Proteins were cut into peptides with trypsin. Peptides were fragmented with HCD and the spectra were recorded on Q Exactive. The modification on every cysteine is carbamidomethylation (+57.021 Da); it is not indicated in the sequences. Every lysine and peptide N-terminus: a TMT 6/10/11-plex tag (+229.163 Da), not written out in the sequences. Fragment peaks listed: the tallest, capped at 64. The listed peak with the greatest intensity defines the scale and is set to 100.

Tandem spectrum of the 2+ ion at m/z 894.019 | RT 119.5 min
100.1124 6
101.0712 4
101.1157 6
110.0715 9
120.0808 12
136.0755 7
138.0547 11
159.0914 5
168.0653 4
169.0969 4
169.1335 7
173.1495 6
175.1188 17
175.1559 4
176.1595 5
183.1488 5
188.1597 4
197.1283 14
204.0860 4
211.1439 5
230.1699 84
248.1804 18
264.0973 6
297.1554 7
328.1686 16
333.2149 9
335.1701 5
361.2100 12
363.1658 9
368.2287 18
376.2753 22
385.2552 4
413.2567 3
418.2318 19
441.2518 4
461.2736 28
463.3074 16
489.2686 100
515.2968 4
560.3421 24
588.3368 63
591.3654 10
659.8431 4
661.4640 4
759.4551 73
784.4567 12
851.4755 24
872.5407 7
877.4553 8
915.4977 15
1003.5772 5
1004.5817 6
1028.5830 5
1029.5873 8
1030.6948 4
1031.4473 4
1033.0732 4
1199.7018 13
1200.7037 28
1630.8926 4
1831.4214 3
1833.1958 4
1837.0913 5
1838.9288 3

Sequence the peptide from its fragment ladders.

Precursor m/z 894.019 at 2+ works out to 1786.023 Da neutral mass.

y fragments, read from the C-terminus, starting with one water and one proton (19.018):
y1 376.2753: +357.2575 = K(+229.16)
y2 463.3074: +87.0321 = S
y3 591.3654: +128.0580 = Q
y5 759.4551: +168.0897 = possibly A + P
y6 872.5407: +113.0856 = L/I
y7 1003.5772: +131.0365 = M
y9 1199.7018: +196.1246 = possibly P + V
Delta mass, final y ion to intact peptide (MH+): 587.33 = a gap, not read here

Starting from a proton (1.007), the b series reads from the N-terminus:
b1 361.2100: +360.2027 = M with the terminal +229.16
b2 418.2318: +57.0218 = G
b3 489.2686: +71.0368 = A
b4 588.3368: +99.0682 = V
b6 784.4567: +196.1199 = possibly P + V
b7 915.4977: +131.0410 = M
b8 1028.5830: +113.0853 = L/I

These singly charged ions give only part of the sequence: MGAV<196.1199>ML<168.0897>QSK. Leu and Ile weigh the same, so both are written L.

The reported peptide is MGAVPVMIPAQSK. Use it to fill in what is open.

- PV: calculated 196.121, observed 196.1199
- PA: calculated 168.090, observed 168.0897
The whole peptide comes to 1786.025 Da, against 1786.023 measured.

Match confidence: 0.99
Peak assignments: 376.28: y(1), 463.31: y(2), 591.37: y(3), 759.46: y(5), 872.54: y(6), 1003.58: y(7), 1199.70: y(9), 361.21: b(1), 418.23: b(2), 489.27: b(3), 588.34: b(4), 784.46: b(6), 915.50: b(7), 1028.58: b(8), 333.21: a(1), 461.27: a(3), 560.34: a(4), 169.10: internal PA, 169.13: internal VP-CO, 183.15: internal IP-CO, 197.13: internal VP, 211.14: internal IP, 297.16: internal PAQ, 328.17: internal PVM, 441.25: internal PVMI, 101.07: imm Q, 230.17: tag ion, 1004.58: y(7) M+1